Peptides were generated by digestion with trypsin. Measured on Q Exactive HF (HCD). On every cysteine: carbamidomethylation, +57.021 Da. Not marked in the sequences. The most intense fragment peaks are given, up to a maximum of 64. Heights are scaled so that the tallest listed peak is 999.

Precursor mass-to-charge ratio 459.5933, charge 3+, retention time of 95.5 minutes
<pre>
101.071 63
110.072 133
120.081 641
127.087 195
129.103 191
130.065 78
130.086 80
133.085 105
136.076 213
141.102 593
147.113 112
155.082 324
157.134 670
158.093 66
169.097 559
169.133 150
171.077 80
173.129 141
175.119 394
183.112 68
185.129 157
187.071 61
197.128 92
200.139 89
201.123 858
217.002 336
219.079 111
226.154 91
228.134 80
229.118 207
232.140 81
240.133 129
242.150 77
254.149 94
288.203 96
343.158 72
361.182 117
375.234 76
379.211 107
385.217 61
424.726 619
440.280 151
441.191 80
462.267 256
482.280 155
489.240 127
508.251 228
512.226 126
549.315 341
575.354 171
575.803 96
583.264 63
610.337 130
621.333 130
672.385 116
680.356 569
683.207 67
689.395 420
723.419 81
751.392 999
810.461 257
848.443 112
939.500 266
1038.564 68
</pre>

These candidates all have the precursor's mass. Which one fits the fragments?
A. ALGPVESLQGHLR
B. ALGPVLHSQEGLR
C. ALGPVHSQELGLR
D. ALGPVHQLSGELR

ALGPVESLQGHLR, listed as A.

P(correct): 0.99
Assignments: 101.071: imm(Q); 110.072: imm(H); 157.134: a2; 158.093: y1-17; 175.119: y1; 185.129: b2; 242.150: b3; 288.203: y2; 379.211: y10^3; 482.280: y4; 610.337: y5; 723.419: y6; 810.461: y7; 939.500: y8; 1038.564: y9
Probable co-eluting peptide: APAMFNIR (2+), giving 169.097: b2; 240.133: b3; 549.315: y4; 680.356: y5; 751.392: y6; 848.443: y7